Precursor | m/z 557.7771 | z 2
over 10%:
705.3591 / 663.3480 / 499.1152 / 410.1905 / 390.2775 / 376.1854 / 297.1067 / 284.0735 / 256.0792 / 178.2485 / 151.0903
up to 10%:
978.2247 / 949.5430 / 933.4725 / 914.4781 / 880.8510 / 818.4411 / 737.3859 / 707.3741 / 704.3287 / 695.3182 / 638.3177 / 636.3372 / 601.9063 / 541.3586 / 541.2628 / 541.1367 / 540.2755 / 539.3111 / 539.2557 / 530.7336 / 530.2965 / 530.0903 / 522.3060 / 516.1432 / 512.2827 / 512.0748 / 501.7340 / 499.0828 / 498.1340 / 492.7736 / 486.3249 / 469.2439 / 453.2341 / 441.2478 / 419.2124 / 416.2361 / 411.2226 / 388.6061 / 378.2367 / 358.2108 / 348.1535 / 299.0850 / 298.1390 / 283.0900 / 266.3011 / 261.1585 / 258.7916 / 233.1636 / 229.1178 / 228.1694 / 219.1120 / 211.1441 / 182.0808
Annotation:
  182.0808 y1
  297.1067 y2
  410.1905 y3
  704.3287 y5
  298.1390 b3
  411.2226 b4
  705.3591 b6
  818.4411 b7
  933.4725 b8
  539.2557 y4-H2O
  540.2755 b5-H2O
  358.2108 internal PLF
  376.1854 internal FLD
Candidates, best first:
1. AEPLFFLDY - 99%
Molecular formula: C56H75N9O15; Monoisotopic mass: 1113.5383 Da; Matched intensity: 36%; Cleavages seen: 5 of 8; Source protein: Trifunctional purine biosynthetic protein adenosine-3 (GART, P22102); Position in protein: 529-537; Protein's organism: Homo sapiens; Precursor neutral mass: 1113.540 Da; Residues whose order the peaks leave open: A1-P3
Probable co-eluting peptide: VYPLYTIVF, 2+, precursor 557.81. Ions: y3 378.2367, b5 636.3372, b6 737.3859, b8 949.5430

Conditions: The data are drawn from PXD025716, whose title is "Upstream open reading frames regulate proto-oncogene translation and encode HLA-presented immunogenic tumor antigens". The sample was taken from Homo sapiens. Sample details: material: CD34-enriched hematopoietic progenitor cells from mobilized blood; clinical group: benign (no hematological malignancy); extract: HLA class I peptides (W6/32 immunoaffinity); method: nano-LC-MS/MS, Orbitrap Fusion Lumos, CID, positive. No protease step here; the peptides were measured undigested. Tandem mass spectra were obtained by CID.